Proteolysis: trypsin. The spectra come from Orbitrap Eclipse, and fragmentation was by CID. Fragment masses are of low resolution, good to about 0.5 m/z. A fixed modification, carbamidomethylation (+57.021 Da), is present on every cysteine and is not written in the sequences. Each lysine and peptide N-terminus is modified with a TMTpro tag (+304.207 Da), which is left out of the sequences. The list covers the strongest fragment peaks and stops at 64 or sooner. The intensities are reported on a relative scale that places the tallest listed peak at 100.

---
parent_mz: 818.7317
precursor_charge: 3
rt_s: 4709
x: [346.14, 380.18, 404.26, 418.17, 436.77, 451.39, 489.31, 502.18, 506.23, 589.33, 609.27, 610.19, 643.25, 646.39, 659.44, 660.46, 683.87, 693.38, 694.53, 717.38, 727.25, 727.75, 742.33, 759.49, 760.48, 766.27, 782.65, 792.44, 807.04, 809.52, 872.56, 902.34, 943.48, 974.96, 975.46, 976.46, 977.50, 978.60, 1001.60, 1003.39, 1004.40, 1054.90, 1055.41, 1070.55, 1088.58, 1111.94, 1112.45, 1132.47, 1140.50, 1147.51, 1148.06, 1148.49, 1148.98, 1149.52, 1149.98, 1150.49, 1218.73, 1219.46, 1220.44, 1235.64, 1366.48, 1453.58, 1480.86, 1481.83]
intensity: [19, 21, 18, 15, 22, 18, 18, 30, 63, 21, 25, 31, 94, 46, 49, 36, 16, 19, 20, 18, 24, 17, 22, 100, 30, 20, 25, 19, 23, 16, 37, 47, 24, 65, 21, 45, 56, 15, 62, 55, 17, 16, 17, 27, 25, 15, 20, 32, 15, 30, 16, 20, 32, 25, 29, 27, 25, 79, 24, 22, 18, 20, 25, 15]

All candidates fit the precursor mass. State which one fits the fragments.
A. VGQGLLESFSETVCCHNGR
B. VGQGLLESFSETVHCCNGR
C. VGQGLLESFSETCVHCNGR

C: VGQGLLESFSETCVHCNGR. For the b and y ions, the match counts are 24 for A, 25 for B and 27 for C.

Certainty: very high, 99%
Peaks accounted for: 346.14 y3; 506.23 y4; 643.25 y5; 742.33 y6; 902.34 y7; 1003.39 y8; 502.18 y8++; 1132.47 y9; 1219.46 y10; 610.19 y10++; 1366.48 y11; 683.87 y11++; 1453.58 y12; 727.25 y12++; 404.26 b1; 589.33 b3; 646.39 b4; 759.49 b5; 872.56 b6; 1001.60 b7; 1088.58 b8; 1235.64 b9; 974.96 b15++; 1055.41 b16++; 1112.45 b17++; 1140.50 b18++; 1070.55 b8-H2O; 717.38 b11-H2O++; 760.48 b5 M+1; 1004.40 y8 M+1; 1220.44 y10 M+1